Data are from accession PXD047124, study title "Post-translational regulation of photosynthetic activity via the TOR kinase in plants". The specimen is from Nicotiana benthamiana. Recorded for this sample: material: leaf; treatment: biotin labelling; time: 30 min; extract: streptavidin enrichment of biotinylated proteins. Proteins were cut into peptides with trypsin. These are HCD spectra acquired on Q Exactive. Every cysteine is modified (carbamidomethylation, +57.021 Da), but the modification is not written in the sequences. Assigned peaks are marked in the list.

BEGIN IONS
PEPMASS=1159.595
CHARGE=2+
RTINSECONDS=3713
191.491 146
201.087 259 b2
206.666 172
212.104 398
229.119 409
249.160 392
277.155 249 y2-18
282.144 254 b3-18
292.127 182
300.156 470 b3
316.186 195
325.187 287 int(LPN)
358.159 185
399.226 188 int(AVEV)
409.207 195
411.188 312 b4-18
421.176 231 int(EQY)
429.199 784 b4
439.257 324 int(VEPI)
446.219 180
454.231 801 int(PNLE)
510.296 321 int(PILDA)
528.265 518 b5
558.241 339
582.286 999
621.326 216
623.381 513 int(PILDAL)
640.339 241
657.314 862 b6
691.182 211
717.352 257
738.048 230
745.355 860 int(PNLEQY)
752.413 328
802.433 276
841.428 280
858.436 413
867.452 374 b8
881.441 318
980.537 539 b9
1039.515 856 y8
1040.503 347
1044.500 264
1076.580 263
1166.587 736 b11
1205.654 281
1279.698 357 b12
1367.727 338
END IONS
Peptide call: EAVEVEPILDALPNLEQYIY
How sure: 90%
Close rivals: none in contention
Modifications: none; Share of listed intensity explained: 56%; Cleavages seen: 9 of 19; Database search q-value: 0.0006; Cleavage: one end was not made by the enzyme; Order not fixed by the main ion series: E1-A2, P7-I8, D10-A11, P13-Y20